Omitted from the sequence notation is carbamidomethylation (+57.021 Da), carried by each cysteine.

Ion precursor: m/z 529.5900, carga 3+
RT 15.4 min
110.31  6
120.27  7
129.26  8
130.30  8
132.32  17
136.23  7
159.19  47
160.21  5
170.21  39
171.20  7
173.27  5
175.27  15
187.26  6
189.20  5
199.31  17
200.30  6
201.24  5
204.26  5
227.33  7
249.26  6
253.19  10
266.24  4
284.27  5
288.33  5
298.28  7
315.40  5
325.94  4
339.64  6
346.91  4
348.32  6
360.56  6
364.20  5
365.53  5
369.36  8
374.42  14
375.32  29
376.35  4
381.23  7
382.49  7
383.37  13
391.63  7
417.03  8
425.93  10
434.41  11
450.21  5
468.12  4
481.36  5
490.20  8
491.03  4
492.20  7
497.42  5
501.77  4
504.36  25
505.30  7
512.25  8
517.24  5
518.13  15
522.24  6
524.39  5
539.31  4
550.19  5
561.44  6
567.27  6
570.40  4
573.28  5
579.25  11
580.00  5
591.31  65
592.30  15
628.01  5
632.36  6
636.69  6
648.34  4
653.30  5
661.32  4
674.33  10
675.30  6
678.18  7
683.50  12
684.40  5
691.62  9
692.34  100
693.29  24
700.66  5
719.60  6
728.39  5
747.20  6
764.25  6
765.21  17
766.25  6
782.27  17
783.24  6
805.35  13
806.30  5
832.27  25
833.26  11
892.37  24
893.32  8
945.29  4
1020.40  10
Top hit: WQDHQSLTSESLR
Posterior probability: 0.99
Modified residues: none
Calculated mass: 1585.7485 Da
Share of listed intensity explained: 42%
Bonds covered: 10 of 12
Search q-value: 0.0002
Source protein: LD35215p (Dmel\CG2129, Q9W3J4)
Protein positions: 132-144
Protein's organism: Drosophila melanogaster
Measured neutral mass: 1585.748 Da
Residues the ladder does not order: W1-D3
Peak labels:
m/z 692.34: y6
m/z 591.31: y5
m/z 159.19: imm W
m/z 375.32: y3
m/z 504.36: y4
m/z 693.29: y6 isotope
m/z 892.37: y8
m/z 782.27: b6
m/z 175.27: y1
m/z 592.30: y5 isotope
m/z 805.35: y7
m/z 579.25: y10^2
m/z 1020.40: y9
m/z 893.32: y8 isotope
m/z 505.30: y4 isotope
m/z 783.24: b6 isotope
m/z 567.27: b4
m/z 806.30: y7 isotope
m/z 288.33: y2
m/z 376.35: y3 isotope

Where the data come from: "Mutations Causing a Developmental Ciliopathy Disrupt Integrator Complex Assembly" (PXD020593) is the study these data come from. Species listed for the study: Drosophila melanogaster and Homo sapiens. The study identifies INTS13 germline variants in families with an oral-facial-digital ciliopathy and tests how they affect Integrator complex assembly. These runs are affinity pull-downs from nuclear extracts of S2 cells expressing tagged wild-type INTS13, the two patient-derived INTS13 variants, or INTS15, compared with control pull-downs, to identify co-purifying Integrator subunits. Conditions of this sample: strain: S2. Digested with trypsin. Measured on Orbitrap Fusion. The fragment scans are low resolution (about ±0.5 m/z).